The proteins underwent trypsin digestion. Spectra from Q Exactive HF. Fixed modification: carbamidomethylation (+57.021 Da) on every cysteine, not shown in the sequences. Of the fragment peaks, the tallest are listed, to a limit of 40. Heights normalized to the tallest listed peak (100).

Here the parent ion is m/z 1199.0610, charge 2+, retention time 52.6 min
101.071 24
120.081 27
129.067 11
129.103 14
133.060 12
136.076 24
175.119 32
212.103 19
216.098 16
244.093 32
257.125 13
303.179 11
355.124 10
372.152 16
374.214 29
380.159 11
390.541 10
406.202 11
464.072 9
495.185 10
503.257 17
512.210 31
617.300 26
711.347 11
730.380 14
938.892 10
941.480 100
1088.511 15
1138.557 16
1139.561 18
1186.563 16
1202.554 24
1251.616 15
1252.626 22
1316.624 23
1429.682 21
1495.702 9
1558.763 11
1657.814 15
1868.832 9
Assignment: DQQSAFYEILNM[Oxidation]PNLNEAQR
Match confidence: confident, 99%
Other candidates: none close
Formula: C102H157N29O36S | Monoisotopic mass: 2396.1067 Da | Share of listed intensity explained: 67% | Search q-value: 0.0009 | Measured neutral mass: 2396.107 Da
Assignments:
  101.071 immonium Q
  120.081 immonium F
  136.076 immonium Y
  175.119 y1
  212.103 PN internal
  216.098 a2
  244.093 b2
  257.125 QQ internal
  303.179 y2
  355.124 b3-NH3
  372.152 b3
  374.214 y3
  503.257 y4
  512.210 b5-H2O
  617.300 y5
  730.380 y6
  941.480 y8
  1088.511 y9
  1138.557 y10-CH4SO
  1139.561 y10-CH4SO M+1
  1202.554 y10